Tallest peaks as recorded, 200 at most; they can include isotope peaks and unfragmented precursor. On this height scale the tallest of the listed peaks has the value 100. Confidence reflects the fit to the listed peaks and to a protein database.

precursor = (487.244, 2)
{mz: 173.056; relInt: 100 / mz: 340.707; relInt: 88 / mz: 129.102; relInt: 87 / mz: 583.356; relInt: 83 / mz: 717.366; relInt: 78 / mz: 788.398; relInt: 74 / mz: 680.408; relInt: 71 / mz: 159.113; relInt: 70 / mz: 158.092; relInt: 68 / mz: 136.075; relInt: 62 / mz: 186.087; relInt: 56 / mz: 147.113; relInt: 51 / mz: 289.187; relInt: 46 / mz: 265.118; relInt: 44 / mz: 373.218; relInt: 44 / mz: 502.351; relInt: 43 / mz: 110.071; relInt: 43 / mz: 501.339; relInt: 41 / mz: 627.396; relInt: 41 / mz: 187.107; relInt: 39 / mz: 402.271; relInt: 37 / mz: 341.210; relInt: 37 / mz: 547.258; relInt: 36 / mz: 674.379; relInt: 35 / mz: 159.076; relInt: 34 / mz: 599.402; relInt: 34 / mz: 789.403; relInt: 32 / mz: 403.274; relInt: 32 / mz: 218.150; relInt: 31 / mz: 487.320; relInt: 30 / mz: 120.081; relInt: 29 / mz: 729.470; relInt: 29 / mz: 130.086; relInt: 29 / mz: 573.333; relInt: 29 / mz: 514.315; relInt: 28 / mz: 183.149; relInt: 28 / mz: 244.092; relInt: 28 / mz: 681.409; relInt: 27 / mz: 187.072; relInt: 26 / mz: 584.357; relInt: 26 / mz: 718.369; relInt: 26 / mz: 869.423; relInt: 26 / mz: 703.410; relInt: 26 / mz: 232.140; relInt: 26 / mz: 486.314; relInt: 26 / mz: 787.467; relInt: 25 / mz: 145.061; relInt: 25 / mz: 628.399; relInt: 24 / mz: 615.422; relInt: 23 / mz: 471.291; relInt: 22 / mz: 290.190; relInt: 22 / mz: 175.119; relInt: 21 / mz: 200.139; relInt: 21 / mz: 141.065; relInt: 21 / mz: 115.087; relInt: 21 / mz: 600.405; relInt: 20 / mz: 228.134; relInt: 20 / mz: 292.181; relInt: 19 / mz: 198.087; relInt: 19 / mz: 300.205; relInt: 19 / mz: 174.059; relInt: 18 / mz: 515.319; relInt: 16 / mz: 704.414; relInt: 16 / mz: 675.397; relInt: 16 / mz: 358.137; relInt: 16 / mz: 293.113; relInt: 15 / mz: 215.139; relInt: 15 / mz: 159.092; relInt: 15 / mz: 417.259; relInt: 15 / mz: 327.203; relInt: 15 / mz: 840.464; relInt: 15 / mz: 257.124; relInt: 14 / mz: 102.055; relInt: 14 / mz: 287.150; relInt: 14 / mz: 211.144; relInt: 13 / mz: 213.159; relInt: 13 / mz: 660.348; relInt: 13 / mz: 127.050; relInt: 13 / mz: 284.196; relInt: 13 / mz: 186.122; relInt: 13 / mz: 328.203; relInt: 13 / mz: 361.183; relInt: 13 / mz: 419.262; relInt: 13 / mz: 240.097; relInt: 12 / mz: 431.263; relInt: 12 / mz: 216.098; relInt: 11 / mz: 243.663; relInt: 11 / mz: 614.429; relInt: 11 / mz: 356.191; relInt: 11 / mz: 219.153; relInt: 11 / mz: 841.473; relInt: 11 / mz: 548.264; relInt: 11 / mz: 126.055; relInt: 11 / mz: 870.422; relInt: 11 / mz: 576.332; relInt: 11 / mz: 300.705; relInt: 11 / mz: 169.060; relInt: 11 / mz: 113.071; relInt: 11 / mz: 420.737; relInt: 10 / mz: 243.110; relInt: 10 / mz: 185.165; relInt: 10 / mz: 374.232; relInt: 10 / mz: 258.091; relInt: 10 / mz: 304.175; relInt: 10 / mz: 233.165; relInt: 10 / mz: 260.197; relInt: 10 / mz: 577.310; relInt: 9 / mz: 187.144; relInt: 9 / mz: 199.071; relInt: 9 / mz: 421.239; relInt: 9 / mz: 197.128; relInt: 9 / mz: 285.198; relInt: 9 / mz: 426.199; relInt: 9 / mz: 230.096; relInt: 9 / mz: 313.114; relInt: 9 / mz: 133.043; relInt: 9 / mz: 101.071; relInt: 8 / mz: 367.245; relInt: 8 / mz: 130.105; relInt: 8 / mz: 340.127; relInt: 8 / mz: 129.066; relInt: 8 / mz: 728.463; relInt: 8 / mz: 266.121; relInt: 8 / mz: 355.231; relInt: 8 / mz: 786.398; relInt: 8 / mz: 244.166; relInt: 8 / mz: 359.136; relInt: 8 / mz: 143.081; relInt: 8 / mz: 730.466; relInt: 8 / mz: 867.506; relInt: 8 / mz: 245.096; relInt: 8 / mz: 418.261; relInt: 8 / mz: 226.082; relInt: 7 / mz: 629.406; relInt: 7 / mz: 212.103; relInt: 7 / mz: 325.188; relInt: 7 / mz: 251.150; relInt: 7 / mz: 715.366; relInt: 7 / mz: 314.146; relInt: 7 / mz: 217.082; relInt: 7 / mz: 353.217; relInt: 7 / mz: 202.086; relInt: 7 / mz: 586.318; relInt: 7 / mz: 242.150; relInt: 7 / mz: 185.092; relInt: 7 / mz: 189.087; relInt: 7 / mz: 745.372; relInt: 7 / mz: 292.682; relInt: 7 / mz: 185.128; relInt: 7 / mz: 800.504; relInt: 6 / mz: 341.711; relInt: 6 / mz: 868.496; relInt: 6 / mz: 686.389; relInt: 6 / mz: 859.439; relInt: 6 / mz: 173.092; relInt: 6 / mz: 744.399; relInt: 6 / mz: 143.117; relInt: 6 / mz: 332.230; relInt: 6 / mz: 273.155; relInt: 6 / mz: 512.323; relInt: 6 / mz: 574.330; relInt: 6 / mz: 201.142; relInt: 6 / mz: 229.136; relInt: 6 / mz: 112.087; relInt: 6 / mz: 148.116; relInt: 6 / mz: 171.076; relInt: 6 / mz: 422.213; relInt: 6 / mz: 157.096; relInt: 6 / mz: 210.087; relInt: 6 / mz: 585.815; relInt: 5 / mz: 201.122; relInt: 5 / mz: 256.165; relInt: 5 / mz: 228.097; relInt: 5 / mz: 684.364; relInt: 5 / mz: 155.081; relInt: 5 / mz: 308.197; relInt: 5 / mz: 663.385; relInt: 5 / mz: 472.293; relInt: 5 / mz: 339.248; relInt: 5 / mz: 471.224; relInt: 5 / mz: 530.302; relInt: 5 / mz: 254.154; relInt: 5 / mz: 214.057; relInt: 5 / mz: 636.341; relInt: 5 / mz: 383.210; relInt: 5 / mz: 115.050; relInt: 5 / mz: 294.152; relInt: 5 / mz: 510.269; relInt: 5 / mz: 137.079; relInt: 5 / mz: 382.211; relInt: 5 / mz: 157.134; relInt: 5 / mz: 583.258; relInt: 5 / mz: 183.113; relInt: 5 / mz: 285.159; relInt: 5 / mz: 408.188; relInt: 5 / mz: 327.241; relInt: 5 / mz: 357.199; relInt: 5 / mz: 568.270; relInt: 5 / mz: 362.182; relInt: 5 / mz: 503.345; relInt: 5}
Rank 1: NAAGLWEGR
Assignment confidence: 99%
PTMs: none
Elemental formula: C42H64N14O13
Theoretical neutral mass: 972.4777 Da
Matched intensity: 15%
Bond coverage: 8 of 8
Observed mass: 972.473 Da
Order not fixed by the main ion series: none
Interpreted peaks: Imm-E (102.055); Imm-R-NH3 (112.087); a2 (158.092); Imm-W (159.092); b2-NH3 (169.060); y1 (175.119); b2 (186.087); y2 (232.140); b3-NH3 (240.097); b3 (257.124); b4 (314.146); y3 (361.183); y4 (547.258); y4 iso1 (548.264); y5 (660.348); y6 (717.366); y6 iso1 (718.369); y7 (788.398); y7 iso1 (789.403); y8 (859.439)

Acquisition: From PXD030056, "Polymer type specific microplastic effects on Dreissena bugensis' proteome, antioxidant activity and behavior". Species: Dreissena rostriformis bugensis. Sample details: material: digestive gland. Enzymatic digestion was performed using trypsin. Measured on Q Exactive HF-X.